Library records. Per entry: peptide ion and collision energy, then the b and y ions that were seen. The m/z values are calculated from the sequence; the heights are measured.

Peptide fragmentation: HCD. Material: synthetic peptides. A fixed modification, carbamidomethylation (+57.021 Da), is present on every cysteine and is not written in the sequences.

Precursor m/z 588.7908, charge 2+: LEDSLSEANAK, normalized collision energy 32
147.113 4 y1+
218.150 6 y2+
243.134 49 b2+
332.193 16 y3+
358.161 15 b3+
403.230 23 y4+
445.193 8 b4+
532.273 14 y5+
558.277 1 b5+
619.305 69 y6+
732.389 23 y7+
819.421 33 y8+
934.448 100 y9+
1063.490 24 y10+

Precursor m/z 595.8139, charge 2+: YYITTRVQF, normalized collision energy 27
166.086 4 y1+
294.145 2 y2+
327.134 53 b2+
432.751 1 y7++
440.218 4 b3+
513.274 1 b8++
541.266 2 b4+
549.314 4 y4+
650.362 17 y5+
751.410 75 y6+
798.414 4 b6+
864.494 100 y7+
897.483 6 b7+
1025.542 3 b8+
1027.557 13 y8+

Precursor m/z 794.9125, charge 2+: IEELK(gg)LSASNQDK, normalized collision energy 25
147.113 9 y1+
243.134 30 b2+
262.140 13 y2+
372.177 45 b3+
390.198 6 y3+
485.261 27 b4+
504.241 11 y4+
552.786 11 y9++
591.273 26 y5+
609.328 21 y10++
662.310 34 y6+
673.849 30 y11++
727.398 45 b5+
738.370 52 y12++
749.342 93 y7+
840.483 41 b6+
862.427 100 y8+
927.515 15 b7+
998.552 15 b8+
1104.564 45 y9+
1217.648 19 y10+
1346.691 11 y11+
1442.712 10 b12+

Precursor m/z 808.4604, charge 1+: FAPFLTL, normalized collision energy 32
219.113 14 b2+
233.150 14 y2+
316.166 47 b3+
346.234 18 y3+
463.234 27 b4+
576.318 18 b5+
590.355 100 y5+
661.392 6 y6+
677.366 9 b6+

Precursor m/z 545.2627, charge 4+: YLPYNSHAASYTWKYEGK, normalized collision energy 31
147.113 10 y1+
204.134 45 y2+
277.155 35 b2+
312.671 1 y5++
333.177 10 y3+
456.235 8 y7++
496.240 35 y4+
547.927 6 y14+++
581.282 8 y9++
602.281 18 y15+++
616.801 10 y10++
624.335 31 y5+
634.632 100 y16+++
652.320 15 y11++
720.849 21 y12++
764.365 16 y13++
810.414 26 y6+
821.386 38 y14++
902.918 28 y15++
911.462 21 y7+
1161.557 12 y9+
1232.595 9 y10+
1303.632 6 y11+